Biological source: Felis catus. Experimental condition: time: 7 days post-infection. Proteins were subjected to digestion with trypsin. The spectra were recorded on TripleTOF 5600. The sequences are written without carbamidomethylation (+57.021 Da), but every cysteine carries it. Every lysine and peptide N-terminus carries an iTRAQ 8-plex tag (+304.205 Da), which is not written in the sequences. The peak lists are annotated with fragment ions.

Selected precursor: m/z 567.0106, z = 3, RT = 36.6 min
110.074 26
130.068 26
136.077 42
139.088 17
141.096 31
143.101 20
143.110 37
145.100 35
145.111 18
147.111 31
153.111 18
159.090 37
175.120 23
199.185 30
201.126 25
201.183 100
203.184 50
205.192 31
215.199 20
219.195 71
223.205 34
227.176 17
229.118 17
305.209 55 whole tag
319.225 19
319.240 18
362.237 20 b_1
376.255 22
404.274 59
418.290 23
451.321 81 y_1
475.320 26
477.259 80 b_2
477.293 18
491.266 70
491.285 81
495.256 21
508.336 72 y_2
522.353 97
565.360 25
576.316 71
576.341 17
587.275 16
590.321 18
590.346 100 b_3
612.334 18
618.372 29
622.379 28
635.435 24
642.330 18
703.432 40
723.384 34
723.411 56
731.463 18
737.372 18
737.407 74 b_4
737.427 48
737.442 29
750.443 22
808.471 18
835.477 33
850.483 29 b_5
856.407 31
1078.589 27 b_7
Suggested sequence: GDIFLLDLGK [confident]
Matched intensity: 23%
Bonds covered: 8 of 9
Protein's organism: Felis catus
Measured neutral mass: 1698.010 Da
Residues the ladder does not order: L6-D7